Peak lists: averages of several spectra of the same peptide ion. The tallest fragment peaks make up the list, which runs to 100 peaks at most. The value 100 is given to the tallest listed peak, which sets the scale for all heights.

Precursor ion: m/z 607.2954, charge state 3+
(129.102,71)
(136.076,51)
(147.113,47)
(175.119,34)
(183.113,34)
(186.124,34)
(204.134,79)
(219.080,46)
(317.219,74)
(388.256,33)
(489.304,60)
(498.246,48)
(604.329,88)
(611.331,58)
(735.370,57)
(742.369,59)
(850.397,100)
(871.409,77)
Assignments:
147.113 → y1 +K
204.134 → y2 +G
317.219 → y3 +L
388.256 → y4 +A
489.304 → y5 +T
604.329 → y6 +D
735.370 → y7 +M
850.397 → y8 +D
498.246 → b5
611.331 → b6 +L
742.369 → b7 +M
871.409 → b8 +E
129.102 → y1-H2O
186.124 → a3
Best hit: GGVHFLMEVDMDTALGK
Confidence: confident, 99%
Modified residues: none; Elemental formula: C79H126N20O25S2; Theoretical neutral mass: 1818.8644 Da; Matched intensity: 84%; Bonds covered: 12 of 16; From protein: Protein translocase subunit SecD (secD, P0AG90); Location: 129-145; Residues whose order the peaks leave open: G1-F5

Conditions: Source organism: Escherichia coli. Peptide fragmentation: HCD.